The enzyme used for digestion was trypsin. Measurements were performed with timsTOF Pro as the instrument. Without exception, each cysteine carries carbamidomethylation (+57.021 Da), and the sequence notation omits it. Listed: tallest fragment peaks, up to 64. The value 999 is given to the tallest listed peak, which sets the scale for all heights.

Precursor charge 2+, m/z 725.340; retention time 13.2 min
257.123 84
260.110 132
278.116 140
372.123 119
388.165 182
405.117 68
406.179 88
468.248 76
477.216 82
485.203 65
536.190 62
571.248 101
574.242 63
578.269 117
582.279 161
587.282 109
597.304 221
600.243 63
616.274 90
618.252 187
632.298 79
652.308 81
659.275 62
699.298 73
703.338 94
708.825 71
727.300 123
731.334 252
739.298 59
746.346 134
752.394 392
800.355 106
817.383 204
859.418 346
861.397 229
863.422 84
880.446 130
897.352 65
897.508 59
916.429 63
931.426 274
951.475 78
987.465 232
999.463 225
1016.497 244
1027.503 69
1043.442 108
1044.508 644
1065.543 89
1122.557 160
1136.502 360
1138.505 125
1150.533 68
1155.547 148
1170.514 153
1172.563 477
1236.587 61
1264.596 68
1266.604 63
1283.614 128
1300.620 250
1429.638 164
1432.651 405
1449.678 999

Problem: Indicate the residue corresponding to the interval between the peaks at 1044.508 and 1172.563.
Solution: The difference is 128.055, which corresponds to glutamine (Q), residue mass 128.059.

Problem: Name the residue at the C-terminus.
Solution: M (methionine).

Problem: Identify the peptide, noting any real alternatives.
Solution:
1. GQKPGEGYNIQQM [very high]

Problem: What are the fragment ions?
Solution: 278.116 [y2]; 388.165 [y3-H2O]; 406.179 [y3]; 578.269 [b11-NH3^2]; 597.304 [b6]; 616.274 [y5-NH3]; 618.252 [internal-PGEGYN]; 800.355 [b8-NH3]; 817.383 [b8]; 931.426 [b9]; 1044.508 [b10]; 1136.502 [y10]; 1155.547 [b11-NH3]; 1172.563 [b11]; 1264.596 [y11]; 1300.620 [b12]; 1449.678 [prec]